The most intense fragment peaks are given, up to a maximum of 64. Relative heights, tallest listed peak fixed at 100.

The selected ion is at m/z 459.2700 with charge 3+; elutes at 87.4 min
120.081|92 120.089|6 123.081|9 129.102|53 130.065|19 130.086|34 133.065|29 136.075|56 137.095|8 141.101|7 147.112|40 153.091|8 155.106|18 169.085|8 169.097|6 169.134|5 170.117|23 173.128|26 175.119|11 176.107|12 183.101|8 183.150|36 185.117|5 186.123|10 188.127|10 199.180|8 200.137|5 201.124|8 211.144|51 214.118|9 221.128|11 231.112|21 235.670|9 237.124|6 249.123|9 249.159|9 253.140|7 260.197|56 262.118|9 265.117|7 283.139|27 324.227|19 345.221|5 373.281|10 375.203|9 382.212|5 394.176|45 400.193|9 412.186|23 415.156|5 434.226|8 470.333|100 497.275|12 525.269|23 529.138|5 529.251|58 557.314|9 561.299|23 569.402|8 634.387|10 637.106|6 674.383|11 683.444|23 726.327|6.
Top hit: FTYLPANVPIIK
Assignment confidence: confident
PTMs: none
Monoisotopic mass: 1374.7911 Da
Matched intensity: 66%
Bonds covered: 9 of 11
Source protein: Nuclear factor of activated T-cells, cytoplasmic 1 (NFATC1, O95644)
Position in protein: 691-702
Order not fixed by the main ion series: F1-T2, P5-A6
Fragment matches: 120.081 (immonium F); 129.102 (y1-H2O); 130.086 (y1-NH3); 136.075 (immonium Y); 141.101 (internal-PA-CO); 147.112 (y1); 169.097 (internal-PA); 183.150 (internal-LP-CO); 186.123 (internal-NV-CO); 211.144 (internal-LP); 214.118 (internal-NV); 221.128 (a2); 231.112 (b2-H2O); 235.670 (y4²⁺); 237.124 (internal-TY-CO); 249.123 (b2); 260.197 (y2); 265.117 (internal-TY); 283.139 (internal-PAN); 324.227 (internal-PII); 373.281 (y3); 394.176 (b3-H2O); 412.186 (b3); 470.333 (y4); 497.275 (a4); 525.269 (b4); 569.402 (y5); 683.444 (y6)

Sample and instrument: Sample from Homo sapiens. Sample conditions: run type: fraction series; strain: HEK293; material: cells; dose: 1 mg peptide; fraction: 06. The proteins underwent trypsin digestion. The method of fragmentation was HCD.